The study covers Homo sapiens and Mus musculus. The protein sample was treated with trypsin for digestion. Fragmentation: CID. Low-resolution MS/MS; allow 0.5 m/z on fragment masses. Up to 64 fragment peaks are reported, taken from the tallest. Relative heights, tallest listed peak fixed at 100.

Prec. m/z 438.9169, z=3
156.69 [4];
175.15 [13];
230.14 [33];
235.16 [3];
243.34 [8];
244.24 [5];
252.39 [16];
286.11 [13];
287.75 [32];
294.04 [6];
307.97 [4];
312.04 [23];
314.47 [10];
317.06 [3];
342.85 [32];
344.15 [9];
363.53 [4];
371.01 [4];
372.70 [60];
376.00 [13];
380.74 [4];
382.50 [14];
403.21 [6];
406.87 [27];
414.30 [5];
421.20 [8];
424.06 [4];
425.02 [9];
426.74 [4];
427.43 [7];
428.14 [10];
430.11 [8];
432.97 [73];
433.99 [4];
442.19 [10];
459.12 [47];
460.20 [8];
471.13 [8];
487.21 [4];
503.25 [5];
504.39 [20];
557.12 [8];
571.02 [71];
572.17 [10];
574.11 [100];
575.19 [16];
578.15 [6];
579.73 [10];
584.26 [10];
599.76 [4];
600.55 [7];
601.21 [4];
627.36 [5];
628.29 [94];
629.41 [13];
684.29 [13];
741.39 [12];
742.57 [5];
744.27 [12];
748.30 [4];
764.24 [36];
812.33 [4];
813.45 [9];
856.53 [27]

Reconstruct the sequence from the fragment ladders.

Precursor neutral mass is 1313.729 Da (m/z 438.9169, charge state 3+).

The y-ion series, read from the C-terminus, with a start of 19.018 (water plus a proton):
y1 175.15: +156.13 = R
y2 312.04: +136.89 = H
y3 459.12: +147.08 = F
y4 574.11: +114.99 = D
y6 744.27: +170.16 = tentatively A + V, or G + L/I, order unknown
MH+ minus the last y ion: 570.47 = residues left unassigned

b ions, from the N-terminus, starting at a proton (1.007):
b2 442.19: +441.18 = tentatively D + P, or L/I + V, after taking off the terminal +229.16, order unknown
b ion 628.29: +186.10 = tentatively W, or A + D, or E + G, or S + V, order unknown
b ion 741.39: +113.10 = L/I
b ion 856.53: +115.14 = D
Final b -> MH+ less water: 440.20 = residues left unassigned

Joining the ladders at b 442.19 and y 744.27: 129.28 = E
Joining the ladders at b 628.29 and y 744.27: 56.82 = G

Sequence with mass gaps: {441.18}EGLDFHR. Any L could be I.

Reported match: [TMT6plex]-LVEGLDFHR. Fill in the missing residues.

441.18: [TMT6plex]-LV, 441.315 by calculation
The peptide's calculated mass is 1313.729 Da.

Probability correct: 99%
Assigned peaks: y4+ at 574.11; b4+ at 628.29; parent-H2O+++ at 432.97; b8++ at 571.02; y6++ at 372.70; y3+ at 459.12; y3++ or y5+++ at 230.14; y4++ at 287.75; b6+ at 856.53; y2+ at 312.04; y4+ isotope at 575.19; b4+ isotope at 629.41; y1+ at 175.15; b5+ at 741.39; y6+ at 744.27; b2+ at 442.19; b4++ at 314.47; y5++ at 344.15; y3+ isotope at 460.20; y4-NH3+ at 557.12; y2-H2O+ at 294.04; a2+ at 414.30; b5+ isotope at 742.57